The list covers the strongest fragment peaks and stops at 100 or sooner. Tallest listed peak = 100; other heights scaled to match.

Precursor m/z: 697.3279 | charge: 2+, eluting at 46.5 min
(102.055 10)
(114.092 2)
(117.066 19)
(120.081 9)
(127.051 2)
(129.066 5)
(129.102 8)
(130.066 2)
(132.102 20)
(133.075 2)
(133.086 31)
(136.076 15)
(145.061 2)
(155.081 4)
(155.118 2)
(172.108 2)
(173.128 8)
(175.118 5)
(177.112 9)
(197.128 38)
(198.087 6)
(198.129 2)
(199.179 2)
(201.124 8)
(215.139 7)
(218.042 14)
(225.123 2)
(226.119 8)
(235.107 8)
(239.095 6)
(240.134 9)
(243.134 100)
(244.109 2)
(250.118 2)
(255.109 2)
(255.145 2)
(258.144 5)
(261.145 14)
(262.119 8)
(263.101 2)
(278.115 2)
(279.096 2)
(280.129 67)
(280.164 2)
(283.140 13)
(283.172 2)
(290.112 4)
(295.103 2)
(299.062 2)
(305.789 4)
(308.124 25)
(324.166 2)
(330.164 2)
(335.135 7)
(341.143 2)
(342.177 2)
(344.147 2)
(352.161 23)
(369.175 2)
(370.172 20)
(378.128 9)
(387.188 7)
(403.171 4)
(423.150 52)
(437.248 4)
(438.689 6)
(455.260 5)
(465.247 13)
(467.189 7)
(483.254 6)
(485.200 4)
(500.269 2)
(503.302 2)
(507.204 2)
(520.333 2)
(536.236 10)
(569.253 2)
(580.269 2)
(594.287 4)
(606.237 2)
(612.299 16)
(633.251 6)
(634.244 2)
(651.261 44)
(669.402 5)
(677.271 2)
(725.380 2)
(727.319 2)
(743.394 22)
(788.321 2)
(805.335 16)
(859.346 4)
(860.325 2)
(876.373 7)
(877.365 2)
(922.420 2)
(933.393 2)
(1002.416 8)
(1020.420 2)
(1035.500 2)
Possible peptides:
#1 [+57.0215]-SYDLDPGAGSLEI - strong, 90%
Modifications: carbamidomethylation on the N-terminus | Error: +0.3 ppm | Explained intensity: 63% | Backbone bonds with an ion: 11 of 12 | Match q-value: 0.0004 | Stretches of unproven order: P6-G7
Peak identities:
imm. E	102.055
y1-H2O	114.092
a1	117.066
internal GA	129.066
y1	132.102
imm. Y	136.076
b1	145.061
internal PG	155.081
internal SL-CO	173.128
internal SL	201.124
internal PGA	226.119
internal GSL-H2O	240.134
y2-H2O	243.134
internal GSL	258.144
y2	261.145
internal YD	279.096
a2	280.129
internal PGAG	283.140
b2-H2O	290.112
b2	308.124
internal SLE	330.164
internal DPGA	341.143
internal DLD	344.147
internal PGAGS	370.172
internal GSLE	387.188
b3	423.150
internal PGAGSL	483.254
y5-H2O	500.269
internal YDLD	507.204
b4	536.236
b5-H2O	633.251
b5	651.261
y8-H2O	725.380
y8	743.394
b7	805.335
b8	876.373
b9	933.393
b10-H2O	1002.416
b10	1020.420

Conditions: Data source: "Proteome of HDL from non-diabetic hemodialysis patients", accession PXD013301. Biological source: Homo sapiens. Recorded for this sample: material: HDL from plasma; clinical group: healthy control (potential kidney donor). Digested with trypsin. MS instrument: Q Exactive.